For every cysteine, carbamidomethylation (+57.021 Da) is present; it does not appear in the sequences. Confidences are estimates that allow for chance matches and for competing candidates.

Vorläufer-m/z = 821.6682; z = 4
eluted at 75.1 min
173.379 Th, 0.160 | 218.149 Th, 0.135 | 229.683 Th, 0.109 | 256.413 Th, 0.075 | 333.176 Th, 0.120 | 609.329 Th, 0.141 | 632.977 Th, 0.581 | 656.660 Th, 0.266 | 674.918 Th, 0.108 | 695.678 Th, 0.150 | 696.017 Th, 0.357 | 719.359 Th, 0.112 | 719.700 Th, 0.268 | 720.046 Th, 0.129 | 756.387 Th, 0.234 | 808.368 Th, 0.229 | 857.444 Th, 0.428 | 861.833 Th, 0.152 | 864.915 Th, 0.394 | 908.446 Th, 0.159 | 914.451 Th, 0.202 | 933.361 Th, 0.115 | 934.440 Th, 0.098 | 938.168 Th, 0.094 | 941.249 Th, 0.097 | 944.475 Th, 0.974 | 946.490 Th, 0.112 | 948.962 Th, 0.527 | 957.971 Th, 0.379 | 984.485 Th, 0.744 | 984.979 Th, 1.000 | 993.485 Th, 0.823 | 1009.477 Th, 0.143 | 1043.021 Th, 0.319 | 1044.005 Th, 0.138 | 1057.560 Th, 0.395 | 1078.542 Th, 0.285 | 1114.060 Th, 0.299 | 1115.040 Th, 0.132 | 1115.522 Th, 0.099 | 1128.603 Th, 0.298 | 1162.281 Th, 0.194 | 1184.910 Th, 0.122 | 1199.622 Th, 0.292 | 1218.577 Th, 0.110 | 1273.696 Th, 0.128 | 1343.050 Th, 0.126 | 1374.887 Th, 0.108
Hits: {"FLEGFHYDAHPMGILVSAVAALSTFYLDAK": "confident, 99%"}
Mods: none | Calculated mass: 3282.6424 Da | Bonds covered: 15 of 29 | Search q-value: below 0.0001 | Source protein: Citrate synthase (aarA, A0A0D8FWD8) | Residues: 119-148 | Species: Ferrimicrobium acidiphilum
Fragment annotation:
y2 218.149
y3 333.176
y5 609.329
y6 756.387
y7 857.444
y8 944.475
y9 1057.560
y10 1128.603
y11 1199.622
y26+++ 946.490
b14++ 808.368
b15++ 864.915
b16++ 914.451
b17++ 957.971
b18++ 993.485
b19++ 1043.021
b19+++ 695.678
b20++ 1078.542
b20+++ 719.359
b21++ 1114.060
b27+++ 984.485
b17-H2O++ 948.962
b19+++ isotope 696.017
b20+++ isotope 719.700

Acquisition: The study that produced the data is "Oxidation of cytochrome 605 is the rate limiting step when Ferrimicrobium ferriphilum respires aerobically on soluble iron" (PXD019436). The origin of the sample is Ferrimicrobium acidiphilum DSM 19497. The proteins were cleaved with trypsin. MS2 spectra: HCD, acquired on Orbitrap Fusion.